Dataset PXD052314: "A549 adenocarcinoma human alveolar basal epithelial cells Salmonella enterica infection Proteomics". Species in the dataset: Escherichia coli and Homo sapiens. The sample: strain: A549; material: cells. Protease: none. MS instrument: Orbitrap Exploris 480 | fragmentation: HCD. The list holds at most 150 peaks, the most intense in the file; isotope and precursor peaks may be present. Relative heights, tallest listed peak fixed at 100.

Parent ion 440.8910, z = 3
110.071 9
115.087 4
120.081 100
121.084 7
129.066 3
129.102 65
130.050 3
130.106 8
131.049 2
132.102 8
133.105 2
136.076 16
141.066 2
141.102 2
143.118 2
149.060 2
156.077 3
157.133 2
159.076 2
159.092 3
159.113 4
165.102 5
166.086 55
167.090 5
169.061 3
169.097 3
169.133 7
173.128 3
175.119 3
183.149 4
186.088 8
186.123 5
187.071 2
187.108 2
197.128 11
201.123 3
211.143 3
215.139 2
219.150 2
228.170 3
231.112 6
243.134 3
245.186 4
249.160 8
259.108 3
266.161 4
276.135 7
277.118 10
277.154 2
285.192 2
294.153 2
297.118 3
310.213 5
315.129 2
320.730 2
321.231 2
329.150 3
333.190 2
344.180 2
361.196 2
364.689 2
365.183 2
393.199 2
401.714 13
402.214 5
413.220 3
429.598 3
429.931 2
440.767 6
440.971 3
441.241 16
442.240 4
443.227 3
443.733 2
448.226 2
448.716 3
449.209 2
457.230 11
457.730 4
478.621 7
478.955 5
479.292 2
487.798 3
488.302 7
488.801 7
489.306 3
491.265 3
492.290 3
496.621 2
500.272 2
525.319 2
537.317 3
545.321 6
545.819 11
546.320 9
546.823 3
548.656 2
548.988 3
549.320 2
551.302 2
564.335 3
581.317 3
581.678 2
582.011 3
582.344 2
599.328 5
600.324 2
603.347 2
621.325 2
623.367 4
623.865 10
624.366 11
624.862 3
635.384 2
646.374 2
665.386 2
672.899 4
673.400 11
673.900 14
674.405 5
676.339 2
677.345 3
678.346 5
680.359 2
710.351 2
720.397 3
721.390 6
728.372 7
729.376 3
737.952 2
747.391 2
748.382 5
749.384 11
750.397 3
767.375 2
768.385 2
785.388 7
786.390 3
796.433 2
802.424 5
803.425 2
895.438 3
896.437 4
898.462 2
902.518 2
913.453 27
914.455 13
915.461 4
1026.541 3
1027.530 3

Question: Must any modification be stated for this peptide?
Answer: None to report.

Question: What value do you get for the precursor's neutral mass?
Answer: (m/z − 1.00728) × 3 = 1319.651 Da.

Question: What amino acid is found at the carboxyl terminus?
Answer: Residue: phenylalanine (F).

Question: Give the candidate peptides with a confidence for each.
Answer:
#1 KHFSVEGQLEF (firm, 99%)

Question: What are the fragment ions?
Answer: 120.081 immonium F, 166.086 y1, 913.453 b8, 914.455 b8 isotope, 457.230 b8²⁺, 277.118 y2-H2O, 110.071 immonium H, 121.084 immonium F isotope, 728.372 b6, 785.388 b7, 599.328 b5, 167.090 y1 isotope, 457.730 b8²⁺ isotope, 915.461 b8 2nd isotope, 266.161 b2, 896.437 b8-H2O isotope, 1026.541 b9, 729.376 b6 isotope, 448.716 b8-NH3²⁺, 895.438 b8-H2O, 297.118 internal EGQ-H2O, 786.390 b7 isotope, 581.317 b5-H2O, 364.689 b6²⁺, 315.129 internal EGQ, 448.226 b8-H2O²⁺, 393.199 b7²⁺

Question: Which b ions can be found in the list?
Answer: b2, b5, b6, b7, b8 and b9.

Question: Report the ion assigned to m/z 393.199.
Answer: You are looking at b7²⁺ at m/z 393.199, which corresponds to the first 7 residues (KHFSVEG), charge 2+.

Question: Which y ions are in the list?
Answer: y1.